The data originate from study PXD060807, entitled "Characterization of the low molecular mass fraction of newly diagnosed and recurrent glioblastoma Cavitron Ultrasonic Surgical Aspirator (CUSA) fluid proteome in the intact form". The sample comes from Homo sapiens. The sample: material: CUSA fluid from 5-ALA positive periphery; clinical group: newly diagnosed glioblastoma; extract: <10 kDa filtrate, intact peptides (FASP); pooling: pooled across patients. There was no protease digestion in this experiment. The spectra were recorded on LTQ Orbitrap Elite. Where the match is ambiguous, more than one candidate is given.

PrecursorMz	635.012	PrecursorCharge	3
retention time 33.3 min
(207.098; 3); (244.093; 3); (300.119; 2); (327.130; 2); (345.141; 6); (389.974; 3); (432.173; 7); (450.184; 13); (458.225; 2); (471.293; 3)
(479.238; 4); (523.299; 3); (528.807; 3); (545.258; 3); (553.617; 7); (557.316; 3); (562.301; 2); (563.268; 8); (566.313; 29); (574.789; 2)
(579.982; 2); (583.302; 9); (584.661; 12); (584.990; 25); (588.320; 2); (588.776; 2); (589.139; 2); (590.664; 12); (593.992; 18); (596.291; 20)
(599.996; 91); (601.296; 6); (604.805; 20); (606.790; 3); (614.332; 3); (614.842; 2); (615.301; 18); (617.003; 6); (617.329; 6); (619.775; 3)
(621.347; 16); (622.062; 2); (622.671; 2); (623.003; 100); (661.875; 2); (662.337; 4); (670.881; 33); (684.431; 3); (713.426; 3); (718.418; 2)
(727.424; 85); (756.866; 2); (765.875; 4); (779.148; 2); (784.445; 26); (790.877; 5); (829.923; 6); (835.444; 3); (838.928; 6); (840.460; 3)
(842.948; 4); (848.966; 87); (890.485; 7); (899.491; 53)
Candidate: LIKTVETRDGQVINETS (near certain, 99%)
Modifications: none
Formula: C80H139N23O30
Matched intensity: 48%
Backbone bonds with an ion: 11 of 16
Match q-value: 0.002
From protein: Vimentin (VIM, P08670)
Protein positions: 443-459
Organism: Homo sapiens
Measured neutral mass: 1902.014 Da
Peak annotations: 848.966 [b15^2+]; 727.424 [b13^2+]; 899.491 [b16^2+]; 670.881 [b12^2+]; 784.445 [b14^2+]; 621.347 [b11^2+]; 450.184 [y4]; 563.268 [y5]; 432.173 [y4-H2O]; 890.485 [b16-H2O^2+]; 829.923 [y15-H2O^2+]; 345.141 [internal NET]; 601.296 [y11-H2O^2+]; 838.928 [y15^2+]; 765.875 [y14-H2O^2+]; 662.337 [y6]; 684.431 [b6]; 840.460 [b15-NH3^2+]; 207.098 [y2]; 557.316 [b10^2+]; 471.293 [b8^2+]; 528.807 [b9^2+]; 244.093 [internal NE]; 545.258 [y5-H2O]; 718.418 [b13-H2O^2+]; 458.225 [internal INET]; 327.130 [internal NET-H2O]; 661.875 [b12-H2O^2+]